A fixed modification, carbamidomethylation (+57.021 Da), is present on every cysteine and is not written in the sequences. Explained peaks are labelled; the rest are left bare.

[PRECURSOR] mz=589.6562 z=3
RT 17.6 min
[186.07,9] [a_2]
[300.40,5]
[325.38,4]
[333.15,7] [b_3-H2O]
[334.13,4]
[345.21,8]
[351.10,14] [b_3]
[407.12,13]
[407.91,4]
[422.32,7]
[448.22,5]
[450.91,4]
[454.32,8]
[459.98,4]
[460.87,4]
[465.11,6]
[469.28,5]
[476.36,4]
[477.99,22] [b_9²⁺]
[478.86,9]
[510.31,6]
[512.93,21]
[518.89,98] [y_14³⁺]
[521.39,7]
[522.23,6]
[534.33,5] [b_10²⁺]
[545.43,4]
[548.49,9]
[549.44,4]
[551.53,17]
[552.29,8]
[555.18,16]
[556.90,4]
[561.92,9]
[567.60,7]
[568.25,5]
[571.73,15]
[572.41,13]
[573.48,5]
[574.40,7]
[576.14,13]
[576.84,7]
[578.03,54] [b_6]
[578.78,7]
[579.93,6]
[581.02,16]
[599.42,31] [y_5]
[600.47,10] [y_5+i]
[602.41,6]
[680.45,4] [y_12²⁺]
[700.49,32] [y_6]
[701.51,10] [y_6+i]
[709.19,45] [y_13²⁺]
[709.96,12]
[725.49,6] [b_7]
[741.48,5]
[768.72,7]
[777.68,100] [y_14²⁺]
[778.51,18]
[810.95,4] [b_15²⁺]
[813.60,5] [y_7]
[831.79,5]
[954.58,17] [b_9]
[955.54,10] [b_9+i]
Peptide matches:
#1 NVHGAVFNDLTPVQKK, probability 99%
PTMs: none; Precursor mass error: -0.4 ppm; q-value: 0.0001; Observed mass: 1765.947 Da

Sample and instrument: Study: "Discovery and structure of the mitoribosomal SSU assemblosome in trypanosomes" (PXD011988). Sample from Trypanosoma brucei brucei TREU927. Recorded for this sample: strain: TREU927; material: affinity-purified mitoribosomal small subunit assembly intermediate. Enzyme used for proteolysis: trypsin. Analysis was carried out on LTQ Orbitrap Elite. Fragment tolerance: 0.5 m/z.